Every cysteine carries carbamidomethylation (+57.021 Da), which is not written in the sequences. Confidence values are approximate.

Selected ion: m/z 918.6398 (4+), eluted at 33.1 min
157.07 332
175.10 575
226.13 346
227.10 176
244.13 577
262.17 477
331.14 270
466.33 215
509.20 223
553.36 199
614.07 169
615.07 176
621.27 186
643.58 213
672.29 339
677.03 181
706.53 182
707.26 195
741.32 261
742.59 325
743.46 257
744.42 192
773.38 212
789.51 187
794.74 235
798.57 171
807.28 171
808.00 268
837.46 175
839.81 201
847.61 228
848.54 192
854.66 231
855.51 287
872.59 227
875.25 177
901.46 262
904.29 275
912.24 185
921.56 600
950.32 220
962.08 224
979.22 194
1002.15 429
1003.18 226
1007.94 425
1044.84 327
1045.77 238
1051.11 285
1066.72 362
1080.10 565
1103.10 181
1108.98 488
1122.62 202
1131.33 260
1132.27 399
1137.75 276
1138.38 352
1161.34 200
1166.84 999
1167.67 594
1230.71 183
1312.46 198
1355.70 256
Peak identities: b(2)-18 (157.07); b(2) (175.10); b(3)-18 or y(2)-18 (244.13); y(2) or b(3) (262.17); b(4)-18 (331.14); y(4) (466.33); y(5) (553.36); y(16)(3+) (614.07); b(14)(2+) (706.53); y(7) (741.32); b(9)-18 or y(14)(2+) (807.28); b(23)(3+) (839.81); y(22)(3+) (875.25); y(23)(3+) (904.29); y(17)(2+) (1002.15); y(26)(3+) (1007.94); y(18)(2+) (1066.72); y(19)(2+) (1131.33); y(30)(3+) or b(31)(3+) (1137.75); y(20)(2+) or y(31)(3+) (1166.84); y(21)(2+) (1230.71); y(22)(2+) or a(13) (1312.46); y(23)(2+) (1355.70)
Peptide matches:
1. SSSSSSQSSHSYKAEEYPEEAEEREESTSGFDK (99%)
Mods: none
Chemical formula: C150H223N41O67
Error: -0.1 ppm
Intensity explained: 41%
Cleavages seen: 13 of 32
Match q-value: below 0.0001
Source protein: Thyroid hormone receptor-associated protein 3 (Thrap3, Q569Z6)
Organism: Mus musculus
Observed mass: 3670.530 Da
Residues whose order the peaks leave open: S3-Q7, S8-H10, K13-A14, P18-E23, R24-E26, S27-T28, G30-K33

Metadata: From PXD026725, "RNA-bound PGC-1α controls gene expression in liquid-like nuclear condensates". Biological source: Mus musculus. The protein sample was treated with trypsin for digestion. Fragment m/z values are accurate only to about 0.5.